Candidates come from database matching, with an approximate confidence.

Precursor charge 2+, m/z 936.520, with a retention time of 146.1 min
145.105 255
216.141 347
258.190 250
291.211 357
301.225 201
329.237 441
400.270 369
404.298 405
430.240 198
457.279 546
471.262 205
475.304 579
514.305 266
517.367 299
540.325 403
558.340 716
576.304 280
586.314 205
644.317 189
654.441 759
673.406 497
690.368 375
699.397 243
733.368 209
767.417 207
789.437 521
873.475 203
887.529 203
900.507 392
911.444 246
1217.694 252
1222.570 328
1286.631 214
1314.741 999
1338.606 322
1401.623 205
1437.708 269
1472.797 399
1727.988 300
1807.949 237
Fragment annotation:
  291.211 y1
  329.237 b2
  400.270 b3
  404.298 y2
  540.325 b5-H2O
  558.340 b5
  654.441 y4
  699.397 y11-H2O^2+
  900.507 y6
  1217.694 y9
  1314.741 y10
  1472.797 y12
Possible identities: {"(itraq4)-ALAGTPFAVMDHLLK(itraq4)": 0.99}
Monoisotopic mass: 1871.0583 Da; Bond coverage: 8 of 14; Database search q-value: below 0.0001; Protein match: Large ribosomal subunit protein uL10 (rplJ, B5ELX0); Taxon: Acidithiobacillus ferrooxidans; Neutral mass: 1871.025 Da

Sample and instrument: Sample source (organism): Acidithiobacillus ferrooxidans ATCC 53993. Sample details: strain: ATCC 53993; material: cells; itraq mix: control (114), adapted to 100 mM CdSO4 (115), 60 min shock in 75 mM CdSO4 (116). Enzymatic digestion was performed using trypsin. Instrument: TripleTOF 5600.